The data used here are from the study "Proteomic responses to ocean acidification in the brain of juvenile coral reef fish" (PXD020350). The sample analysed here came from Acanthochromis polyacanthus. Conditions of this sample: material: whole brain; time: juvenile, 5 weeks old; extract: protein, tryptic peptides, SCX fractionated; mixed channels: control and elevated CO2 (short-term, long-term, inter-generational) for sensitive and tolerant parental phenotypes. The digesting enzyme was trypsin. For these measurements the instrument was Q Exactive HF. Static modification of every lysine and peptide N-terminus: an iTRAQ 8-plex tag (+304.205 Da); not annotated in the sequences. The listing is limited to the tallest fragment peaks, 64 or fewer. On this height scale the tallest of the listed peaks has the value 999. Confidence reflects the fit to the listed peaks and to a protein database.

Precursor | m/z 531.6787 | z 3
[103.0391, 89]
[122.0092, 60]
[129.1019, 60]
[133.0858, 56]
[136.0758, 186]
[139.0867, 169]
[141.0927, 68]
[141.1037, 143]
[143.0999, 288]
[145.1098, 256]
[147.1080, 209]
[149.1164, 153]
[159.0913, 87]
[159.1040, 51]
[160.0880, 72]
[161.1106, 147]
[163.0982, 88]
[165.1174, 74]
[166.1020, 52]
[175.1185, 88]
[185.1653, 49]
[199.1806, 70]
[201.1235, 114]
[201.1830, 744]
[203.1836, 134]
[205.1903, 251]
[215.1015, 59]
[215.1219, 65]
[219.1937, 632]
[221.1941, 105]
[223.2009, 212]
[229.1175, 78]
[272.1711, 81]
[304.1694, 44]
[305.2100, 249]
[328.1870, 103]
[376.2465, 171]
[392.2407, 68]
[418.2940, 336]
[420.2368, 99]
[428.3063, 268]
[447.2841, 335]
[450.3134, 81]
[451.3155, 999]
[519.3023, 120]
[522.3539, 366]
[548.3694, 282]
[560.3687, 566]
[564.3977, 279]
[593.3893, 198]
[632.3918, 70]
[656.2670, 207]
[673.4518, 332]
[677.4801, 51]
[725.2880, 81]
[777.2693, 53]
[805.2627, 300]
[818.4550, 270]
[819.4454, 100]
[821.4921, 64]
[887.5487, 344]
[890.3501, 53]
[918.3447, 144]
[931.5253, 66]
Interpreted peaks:
mz,ion
451.3155,y1
522.3539,y2
593.3893,y3
821.4921,y5
376.2465,b1
447.2841,b2
560.3687,b3
673.4518,b4
887.5487,b6
328.1870,LVD internal
305.2100,cleaved tag
Proposed sequence: AAILVDLAAK
P(correct): 0.99
PTMs: only the fixed ones; Calculated monoisotopic mass: 1592.0123 Da; Mass error: +1.3 ppm; Observed mass: 1592.014 Da; Stretches of unproven order: none